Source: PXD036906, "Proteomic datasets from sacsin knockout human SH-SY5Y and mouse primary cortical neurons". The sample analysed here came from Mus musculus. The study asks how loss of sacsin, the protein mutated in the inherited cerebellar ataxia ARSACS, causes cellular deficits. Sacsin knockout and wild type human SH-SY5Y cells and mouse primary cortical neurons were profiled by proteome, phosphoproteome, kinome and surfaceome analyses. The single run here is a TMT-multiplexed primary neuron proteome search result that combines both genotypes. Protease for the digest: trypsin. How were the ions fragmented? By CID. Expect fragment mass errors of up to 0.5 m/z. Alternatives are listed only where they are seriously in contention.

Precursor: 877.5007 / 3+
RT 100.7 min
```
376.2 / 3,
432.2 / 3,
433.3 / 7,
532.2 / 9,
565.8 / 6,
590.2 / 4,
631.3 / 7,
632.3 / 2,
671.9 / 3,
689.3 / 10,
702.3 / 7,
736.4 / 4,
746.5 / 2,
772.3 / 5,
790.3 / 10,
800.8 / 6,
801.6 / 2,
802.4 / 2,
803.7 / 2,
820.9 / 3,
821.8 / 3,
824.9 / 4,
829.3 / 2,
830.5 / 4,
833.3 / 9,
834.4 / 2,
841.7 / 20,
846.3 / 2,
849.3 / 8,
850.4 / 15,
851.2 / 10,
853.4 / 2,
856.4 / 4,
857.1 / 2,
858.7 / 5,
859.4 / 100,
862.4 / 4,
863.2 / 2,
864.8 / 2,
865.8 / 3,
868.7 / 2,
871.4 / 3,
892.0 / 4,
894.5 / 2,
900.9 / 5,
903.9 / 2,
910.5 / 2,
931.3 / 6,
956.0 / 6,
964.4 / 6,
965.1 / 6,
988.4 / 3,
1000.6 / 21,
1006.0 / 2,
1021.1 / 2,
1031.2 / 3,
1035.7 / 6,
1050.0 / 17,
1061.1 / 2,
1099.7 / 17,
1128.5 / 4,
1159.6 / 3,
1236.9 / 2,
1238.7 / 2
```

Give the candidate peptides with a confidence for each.
(+229.16)-SDEPK(+229.16)DVIEEVTQAVVGK(+229.16)
Certainty: 99%
Runners-up: nothing close

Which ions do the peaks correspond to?
y(1) 376.2, b(2) 432.2, y(2) 433.3, y(3) 532.2, y(4) 631.3, y(4) iso1 632.3, y(5) 702.3, b(9)^2 736.4, b(10)^2 800.8, y(6) 830.5, b(11)-H2O^2 or b(11)-NH3^2 841.7, b(11)^2 850.4, b(12)^2 900.9, y(7) 931.3, b(14)^2 1000.6, y(15)^2 1035.7, b(15)^2 1050.0, b(16)^2 1099.7, y(9) 1159.6

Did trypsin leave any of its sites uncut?
Cleavage was missed after K5, for a total of 1.

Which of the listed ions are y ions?
y1, y2, y3, y4, y5, y6, y7, y9 and y15.

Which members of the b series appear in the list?
b2, b9, b10, b11, b12, b14, b15 and b16.

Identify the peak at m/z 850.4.
m/z 850.4 corresponds to b(11)^2, i.e. the first 11 residues (SDEPKDVIEEV), charge 2+.